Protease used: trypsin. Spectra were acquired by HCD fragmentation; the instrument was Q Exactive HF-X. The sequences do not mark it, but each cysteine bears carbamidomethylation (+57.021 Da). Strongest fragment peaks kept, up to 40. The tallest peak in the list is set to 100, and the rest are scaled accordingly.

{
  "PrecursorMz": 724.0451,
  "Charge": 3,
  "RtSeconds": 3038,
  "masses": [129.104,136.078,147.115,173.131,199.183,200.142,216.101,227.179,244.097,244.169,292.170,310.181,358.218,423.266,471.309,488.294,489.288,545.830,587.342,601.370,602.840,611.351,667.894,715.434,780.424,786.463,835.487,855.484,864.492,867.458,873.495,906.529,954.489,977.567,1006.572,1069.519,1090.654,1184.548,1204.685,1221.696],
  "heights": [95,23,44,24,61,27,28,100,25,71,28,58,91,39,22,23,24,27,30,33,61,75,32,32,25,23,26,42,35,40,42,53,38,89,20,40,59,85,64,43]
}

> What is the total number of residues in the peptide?
A total of 19 residues.

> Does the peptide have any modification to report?
The answer is no.

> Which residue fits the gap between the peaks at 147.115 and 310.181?
The spacing comes out at 163.066. That corresponds to tyrosine (Y), residue mass 163.063.

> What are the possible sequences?
1. KYPVLNASIDDSSDEIIYK (prob. 0.99)

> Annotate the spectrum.
129.104: y1-H2O, 136.078: imm(Y), 147.115: y1, 292.170: b2, 310.181: y2, 358.218: b6 2+, 423.266: y3, 488.294: b4, 780.424: y6, 786.463: b7, 855.484: b8-H2O, 867.458: y7, 873.495: b8, 954.489: y8, 1069.519: y9, 1184.548: y10

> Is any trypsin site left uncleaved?
Yes; the enzyme missed 1, after K1.

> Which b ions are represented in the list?
b2, b4, b6, b7 and b8.